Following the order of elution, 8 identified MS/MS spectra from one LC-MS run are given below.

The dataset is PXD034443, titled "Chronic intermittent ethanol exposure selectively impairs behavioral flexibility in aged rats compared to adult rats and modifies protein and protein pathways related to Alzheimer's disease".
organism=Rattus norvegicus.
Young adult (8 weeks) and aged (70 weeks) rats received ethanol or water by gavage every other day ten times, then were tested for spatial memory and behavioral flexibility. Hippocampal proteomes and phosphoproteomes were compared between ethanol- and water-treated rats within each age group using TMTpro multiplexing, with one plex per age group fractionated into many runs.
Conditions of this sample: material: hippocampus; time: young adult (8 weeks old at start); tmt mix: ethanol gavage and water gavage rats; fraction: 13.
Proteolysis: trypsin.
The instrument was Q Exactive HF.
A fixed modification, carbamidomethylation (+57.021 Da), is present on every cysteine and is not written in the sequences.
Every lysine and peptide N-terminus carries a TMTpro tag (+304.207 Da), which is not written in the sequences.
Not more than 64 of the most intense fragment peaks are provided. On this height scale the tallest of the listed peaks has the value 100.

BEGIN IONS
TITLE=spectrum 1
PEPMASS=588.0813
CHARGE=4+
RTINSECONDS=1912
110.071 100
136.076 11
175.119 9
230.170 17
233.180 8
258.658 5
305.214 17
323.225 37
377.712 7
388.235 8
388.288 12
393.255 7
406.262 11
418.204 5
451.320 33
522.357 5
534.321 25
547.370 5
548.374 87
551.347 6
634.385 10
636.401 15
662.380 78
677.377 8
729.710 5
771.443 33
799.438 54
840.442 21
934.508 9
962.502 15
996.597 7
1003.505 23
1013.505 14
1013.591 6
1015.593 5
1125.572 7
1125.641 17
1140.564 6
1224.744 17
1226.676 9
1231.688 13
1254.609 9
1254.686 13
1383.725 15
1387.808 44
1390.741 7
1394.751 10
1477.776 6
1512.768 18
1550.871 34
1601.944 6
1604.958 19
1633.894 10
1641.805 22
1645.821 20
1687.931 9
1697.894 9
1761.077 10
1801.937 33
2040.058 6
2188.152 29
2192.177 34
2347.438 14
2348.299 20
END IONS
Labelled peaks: 451.320 -> y1 | 548.374 -> y2 | 1224.744 -> y5 | 1387.808 -> y6 | 1550.871 -> y7 | 1687.931 -> y8 | 406.262 -> b1 | 534.321 -> b2 | 662.380 -> b3 | 799.438 -> b4 | 962.502 -> b5 | 1125.572 -> b6 | 1254.609 -> b7 | 1801.937 -> b9 | 634.385 -> a3 | 771.443 -> a4 | 934.508 -> a5 | 677.377 -> int. EKD | 840.442 -> int. YEKD | 110.071 -> immonium H | 136.076 -> immonium Y | 305.214 -> whole tag
ID: TQQHYYEKDPK
Match confidence: high, 99%
Close rivals: n/a
Formula: C88[13C]21H168N20[15N]6O30

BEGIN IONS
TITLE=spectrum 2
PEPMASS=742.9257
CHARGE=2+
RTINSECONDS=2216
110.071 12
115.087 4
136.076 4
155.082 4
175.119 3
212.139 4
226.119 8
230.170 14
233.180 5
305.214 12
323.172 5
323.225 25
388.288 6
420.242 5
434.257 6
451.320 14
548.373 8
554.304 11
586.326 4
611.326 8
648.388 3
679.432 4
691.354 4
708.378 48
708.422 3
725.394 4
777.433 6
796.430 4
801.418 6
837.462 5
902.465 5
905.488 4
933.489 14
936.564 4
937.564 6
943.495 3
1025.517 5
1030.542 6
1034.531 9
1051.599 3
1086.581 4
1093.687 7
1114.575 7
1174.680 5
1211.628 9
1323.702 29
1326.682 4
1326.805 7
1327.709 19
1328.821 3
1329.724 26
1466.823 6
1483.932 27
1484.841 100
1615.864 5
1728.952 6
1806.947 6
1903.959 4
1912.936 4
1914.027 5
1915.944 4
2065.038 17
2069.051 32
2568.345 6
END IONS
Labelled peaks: 451.320 -> y1 | 708.422 -> y3 | 837.462 -> y4 | 1051.599 -> y6 | 434.257 -> b1 | 648.388 -> b3 | 777.433 -> b4 | 905.488 -> b5 | 1034.531 -> b6 | 1484.841 -> p | 305.214 -> whole tag
ID: ETIEQEK
Match confidence: fairly high, 90%
Close rivals: n/a
Formula: C52[13C]14H111N11[15N]4O22

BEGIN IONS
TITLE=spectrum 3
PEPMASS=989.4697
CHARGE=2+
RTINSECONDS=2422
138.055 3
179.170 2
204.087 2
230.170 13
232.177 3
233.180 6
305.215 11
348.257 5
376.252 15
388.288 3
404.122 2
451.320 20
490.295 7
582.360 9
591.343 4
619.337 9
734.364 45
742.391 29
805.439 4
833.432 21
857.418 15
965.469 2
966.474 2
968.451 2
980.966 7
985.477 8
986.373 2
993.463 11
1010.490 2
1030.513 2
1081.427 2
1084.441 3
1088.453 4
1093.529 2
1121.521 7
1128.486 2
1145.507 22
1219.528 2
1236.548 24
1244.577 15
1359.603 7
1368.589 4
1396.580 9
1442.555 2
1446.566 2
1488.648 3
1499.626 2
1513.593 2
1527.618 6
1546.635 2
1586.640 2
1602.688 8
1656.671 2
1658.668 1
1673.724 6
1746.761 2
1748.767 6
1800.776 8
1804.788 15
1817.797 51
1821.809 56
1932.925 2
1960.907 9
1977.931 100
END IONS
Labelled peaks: 451.320 -> y1 | 582.360 -> y2 | 742.391 -> y3 | 857.418 -> y4 | 985.477 -> y5 | 1145.507 -> y6 | 1244.577 -> y7 | 1359.603 -> y8 | 1488.648 -> y9 | 1602.688 -> y10 | 376.252 -> b1 | 490.295 -> b2 | 619.337 -> b3 | 734.364 -> b4 | 833.432 -> b5 | 993.463 -> b6 | 1121.521 -> b7 | 1236.548 -> b8 | 1396.580 -> b9 | 1527.618 -> b10 | 968.451 -> y5-NH3 | 1128.486 -> y6-NH3 | 1219.528 -> b8-NH3 | 348.257 -> a1 | 591.343 -> a3 | 805.439 -> a5 | 965.469 -> a6 | 1093.529 -> a7 | 1368.589 -> a9 | 1499.626 -> a10 | 980.966 -> p-NH3 2+ | 1977.931 -> p | 404.122 -> int. CQD | 305.215 -> whole tag | 966.474 -> a6 isotope
ID: ANEDVCQDCMK
Match confidence: high, 99%
Close rivals: n/a
Formula: C67[13C]14H134N18[15N]4O28S3

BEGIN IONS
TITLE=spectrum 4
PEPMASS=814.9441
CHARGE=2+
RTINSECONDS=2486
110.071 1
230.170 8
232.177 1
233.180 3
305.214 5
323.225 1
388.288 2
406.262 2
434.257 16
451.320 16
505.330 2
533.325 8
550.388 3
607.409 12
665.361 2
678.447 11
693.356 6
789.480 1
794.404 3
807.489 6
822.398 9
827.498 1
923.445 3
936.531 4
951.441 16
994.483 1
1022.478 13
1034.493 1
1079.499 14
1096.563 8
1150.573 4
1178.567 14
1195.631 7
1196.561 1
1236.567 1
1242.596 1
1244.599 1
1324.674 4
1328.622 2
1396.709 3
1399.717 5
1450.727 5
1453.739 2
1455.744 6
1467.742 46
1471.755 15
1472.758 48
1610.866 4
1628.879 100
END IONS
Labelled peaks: 451.320 -> y1 | 550.388 -> y2 | 607.409 -> y3 | 678.447 -> y4 | 807.489 -> y5 | 936.531 -> y6 | 1096.563 -> y7 | 1195.631 -> y8 | 434.257 -> b1 | 533.325 -> b2 | 693.356 -> b3 | 822.398 -> b4 | 951.441 -> b5 | 1022.478 -> b6 | 1079.499 -> b7 | 1178.567 -> b8 | 789.480 -> y5-H2O | 406.262 -> a1 | 505.330 -> a2 | 665.361 -> a3 | 794.404 -> a4 | 923.445 -> a5 | 994.483 -> a6 | 1150.573 -> a8 | 1628.879 -> p | 305.214 -> whole tag
ID: EVCEEAGVK
Match confidence: high, 99%
Close rivals: n/a
Formula: C57[13C]14H119N13[15N]4O23S

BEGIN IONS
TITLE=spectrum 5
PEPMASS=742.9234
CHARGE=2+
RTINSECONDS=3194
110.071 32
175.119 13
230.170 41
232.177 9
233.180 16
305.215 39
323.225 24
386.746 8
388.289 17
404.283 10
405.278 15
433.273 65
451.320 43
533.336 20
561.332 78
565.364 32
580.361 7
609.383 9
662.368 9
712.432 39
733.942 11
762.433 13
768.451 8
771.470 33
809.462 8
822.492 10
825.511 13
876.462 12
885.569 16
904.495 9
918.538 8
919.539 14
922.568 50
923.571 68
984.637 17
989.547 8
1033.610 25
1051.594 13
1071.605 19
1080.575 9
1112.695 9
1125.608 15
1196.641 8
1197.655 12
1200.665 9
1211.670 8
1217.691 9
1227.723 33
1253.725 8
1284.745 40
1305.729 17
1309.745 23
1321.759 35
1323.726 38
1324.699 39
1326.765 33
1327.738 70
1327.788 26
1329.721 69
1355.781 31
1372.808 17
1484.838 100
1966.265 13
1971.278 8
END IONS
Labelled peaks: 175.119 -> y1 | 609.383 -> y5 | 809.462 -> y7 | 1051.594 -> y9 | 876.462 -> b5 | 989.547 -> b6 | 1484.838 -> p | 110.071 -> immonium H | 305.215 -> whole tag
ID: EIEAEIHALR
Match confidence: fairly high, 90%
Close rivals: n/a
Formula: C59[13C]7H110N16[15N]2O20
Apparently also in the isolation window: QQPLFNK (2+, m/z 741.95): 451.320 -> y1 | 561.332 -> b2 | 565.364 -> y2 | 712.432 -> y3 | 771.470 -> b4 | 825.511 -> y4 | 918.538 -> b5 | 922.568 -> y5

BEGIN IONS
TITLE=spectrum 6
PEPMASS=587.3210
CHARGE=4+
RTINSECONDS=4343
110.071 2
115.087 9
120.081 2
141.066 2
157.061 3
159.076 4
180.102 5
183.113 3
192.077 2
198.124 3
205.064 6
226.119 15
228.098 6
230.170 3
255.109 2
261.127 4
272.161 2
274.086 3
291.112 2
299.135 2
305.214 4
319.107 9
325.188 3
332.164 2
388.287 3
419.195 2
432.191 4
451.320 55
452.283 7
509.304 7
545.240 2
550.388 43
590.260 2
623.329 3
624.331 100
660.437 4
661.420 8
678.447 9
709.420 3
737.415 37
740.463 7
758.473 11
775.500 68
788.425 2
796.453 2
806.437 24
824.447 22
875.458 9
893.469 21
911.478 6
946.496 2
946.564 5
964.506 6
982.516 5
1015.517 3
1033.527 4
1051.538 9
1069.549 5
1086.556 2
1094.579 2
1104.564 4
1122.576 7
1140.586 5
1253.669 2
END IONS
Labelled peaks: 451.320 -> y1 | 550.388 -> y2 | 678.447 -> y3 | 775.500 -> y4 | 946.564 -> y6 | 452.283 -> b1 | 509.304 -> b2 | 624.331 -> b3 | 737.415 -> b4 | 824.447 -> b5 | 911.478 -> b6 | 982.516 -> b7 | 1069.549 -> b8 | 1140.586 -> b9 | 1253.669 -> b10 | 660.437 -> y3-H2O | 661.420 -> y3-NH3 | 758.473 -> y4-NH3 | 806.437 -> b5-H2O | 893.469 -> b6-H2O | 964.506 -> b7-H2O | 1051.538 -> b8-H2O | 1122.576 -> b9-H2O | 709.420 -> a4 | 796.453 -> a5 | 141.066 -> int. SA-H2O | 159.076 -> int. SA | 198.124 -> int. PQ-CO | 205.064 -> int. M[Oxidation]G | 226.119 -> int. PQ | 261.127 -> int. IM[Oxidation] | 272.161 -> int. SAI | 319.107 -> int. M[Oxidation]GN | 325.188 -> int. PQV | 332.164 -> int. AIM[Oxidation] | 419.195 -> int. SAIM[Oxidation] | 432.191 -> int. IM[Oxidation]GN | 120.081 -> immonium F | 305.214 -> whole tag
ID: FGDLSSASAIM[Oxidation]GNPQVK
Match confidence: high, 99%
Close rivals: n/a
Formula: C90[13C]14H170N22[15N]4O32S

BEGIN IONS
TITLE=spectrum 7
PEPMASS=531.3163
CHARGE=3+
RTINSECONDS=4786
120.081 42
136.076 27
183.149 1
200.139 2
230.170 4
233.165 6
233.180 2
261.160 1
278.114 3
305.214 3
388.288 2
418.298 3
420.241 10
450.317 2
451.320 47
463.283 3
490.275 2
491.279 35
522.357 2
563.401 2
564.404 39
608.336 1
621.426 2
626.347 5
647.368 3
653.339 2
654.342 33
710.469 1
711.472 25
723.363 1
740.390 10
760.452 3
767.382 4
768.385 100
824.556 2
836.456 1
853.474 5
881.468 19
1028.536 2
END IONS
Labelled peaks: 451.320 -> y1 | 564.404 -> y2 | 711.472 -> y3 | 824.556 -> y4 | 420.241 -> b1 | 491.279 -> b2 | 654.342 -> b3 | 768.385 -> b4 | 881.468 -> b5 | 1028.536 -> b6 | 463.283 -> a2 | 626.347 -> a3 | 740.390 -> a4 | 853.474 -> a5 | 233.165 -> int. IF-CO | 261.160 -> int. IF | 278.114 -> int. YN | 120.081 -> immonium F | 136.076 -> immonium Y | 305.214 -> whole tag
ID: DAYNIFLK
Match confidence: high, 99%
Close rivals: n/a
Formula: C63[13C]14H120N12[15N]4O19

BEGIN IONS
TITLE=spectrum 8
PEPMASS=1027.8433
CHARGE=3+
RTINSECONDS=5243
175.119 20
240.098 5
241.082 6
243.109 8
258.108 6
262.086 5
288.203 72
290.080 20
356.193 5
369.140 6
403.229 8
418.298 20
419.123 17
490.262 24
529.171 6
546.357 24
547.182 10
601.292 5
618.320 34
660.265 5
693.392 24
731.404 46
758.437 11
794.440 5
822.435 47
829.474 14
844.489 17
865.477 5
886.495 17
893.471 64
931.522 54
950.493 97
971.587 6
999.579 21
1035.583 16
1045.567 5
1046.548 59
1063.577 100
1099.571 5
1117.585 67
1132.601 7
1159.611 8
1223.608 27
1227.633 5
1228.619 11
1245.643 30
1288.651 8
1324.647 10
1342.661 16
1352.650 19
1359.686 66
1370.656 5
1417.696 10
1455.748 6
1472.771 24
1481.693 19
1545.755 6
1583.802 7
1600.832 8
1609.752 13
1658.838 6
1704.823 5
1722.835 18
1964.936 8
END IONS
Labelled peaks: 175.119 -> y1 | 288.203 -> y2 | 403.229 -> y3 | 490.262 -> y4 | 618.320 -> y5 | 731.404 -> y6 | 844.489 -> y7 | 931.522 -> y8 | 1046.548 -> y9 | 1117.585 -> y10 | 1245.643 -> y11 | 1359.686 -> y12 | 1472.771 -> y13 | 1600.832 -> y14 | 418.298 -> b1 | 546.357 -> b2 | 693.392 -> b3 | 822.435 -> b4 | 893.471 -> b5 | 950.493 -> b6 | 1063.577 -> b7 | 1223.608 -> b8 | 1352.650 -> b9 | 1481.693 -> b10 | 1609.752 -> b11 | 1722.835 -> b12 | 1964.936 -> b14 | 601.292 -> y5-NH3 | 1099.571 -> y10-H2O | 1227.633 -> y11-H2O | 1228.619 -> y11-NH3 | 1342.661 -> y12-NH3 | 1455.748 -> y13-NH3 | 1583.802 -> y14-NH3 | 758.437 -> b4-CH4SO | 829.474 -> b5-CH4SO | 886.495 -> b6-CH4SO | 999.579 -> b7-CH4SO | 1045.567 -> b7-H2O | 1159.611 -> b8-CH4SO | 1288.651 -> b9-CH4SO | 1417.696 -> b10-CH4SO | 1545.755 -> b11-CH4SO | 1658.838 -> b12-CH4SO | 1704.823 -> b12-H2O | 794.440 -> a4 | 865.477 -> a5 | 1035.583 -> a7 | 1324.647 -> a9 | 240.098 -> int. EQ-H2O | 243.109 -> int. NQ | 258.108 -> int. EQ | 262.086 -> int. CE-CO | 290.080 -> int. CE | 356.193 -> int. QLN | 419.123 -> int. CEE | 547.182 -> int. CEEQ
ID: LQM[Oxidation]EAGLCEEQLNQADSLLQSDIR
Match confidence: high, 99%
Close rivals: n/a
Formula: C121[13C]7H214N34[15N]2O47S2